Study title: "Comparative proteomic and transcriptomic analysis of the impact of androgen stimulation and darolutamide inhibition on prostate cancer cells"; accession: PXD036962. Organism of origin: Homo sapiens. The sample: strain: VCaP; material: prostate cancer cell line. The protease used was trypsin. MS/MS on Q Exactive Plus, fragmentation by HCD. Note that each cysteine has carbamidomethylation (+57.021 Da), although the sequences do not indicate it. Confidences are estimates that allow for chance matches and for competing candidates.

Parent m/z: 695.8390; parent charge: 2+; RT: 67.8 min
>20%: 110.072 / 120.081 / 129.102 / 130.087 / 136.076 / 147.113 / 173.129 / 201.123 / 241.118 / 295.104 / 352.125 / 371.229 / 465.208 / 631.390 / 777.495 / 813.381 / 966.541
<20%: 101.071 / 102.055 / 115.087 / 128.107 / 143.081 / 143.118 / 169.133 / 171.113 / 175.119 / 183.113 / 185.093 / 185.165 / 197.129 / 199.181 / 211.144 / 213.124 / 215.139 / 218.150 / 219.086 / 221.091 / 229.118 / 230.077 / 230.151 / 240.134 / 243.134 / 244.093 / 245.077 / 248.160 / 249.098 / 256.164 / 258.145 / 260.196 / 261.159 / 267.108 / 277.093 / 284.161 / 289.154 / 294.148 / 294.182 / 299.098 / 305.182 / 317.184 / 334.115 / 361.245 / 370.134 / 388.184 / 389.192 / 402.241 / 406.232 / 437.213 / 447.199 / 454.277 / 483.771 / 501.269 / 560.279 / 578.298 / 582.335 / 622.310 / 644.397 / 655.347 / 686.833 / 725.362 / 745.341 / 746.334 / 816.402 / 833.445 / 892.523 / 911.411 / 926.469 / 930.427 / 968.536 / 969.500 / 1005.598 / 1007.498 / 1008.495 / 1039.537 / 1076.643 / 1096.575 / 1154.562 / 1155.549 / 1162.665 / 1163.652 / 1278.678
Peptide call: [Formyl]-EHGLIFMETSAK, 85%; else something else, 15%
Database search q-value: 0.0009; Order taken from the database: E1-H2, M7-E8
Matched peaks:
- 147.113: y1
- 218.150: y2
- 305.182: y3
- 406.232: y4
- 813.381: y7
- 926.469: y8
- 1096.575: y10
- 295.104: b2
- 352.125: b3
- 465.208: b4
- 578.298: b5
- 725.362: b6
- 129.102: y1-H2O
- 130.087: y1-NH3
- 201.123: y2-NH3
- 277.093: b2-H2O
- 334.115: b3-H2O
- 447.199: b4-H2O
- 560.279: b5-H2O
- 267.108: a2
- 437.213: a4
- 686.833: precursor-H2O++
- 102.055: imm E
- 110.072: imm H
- 120.081: imm F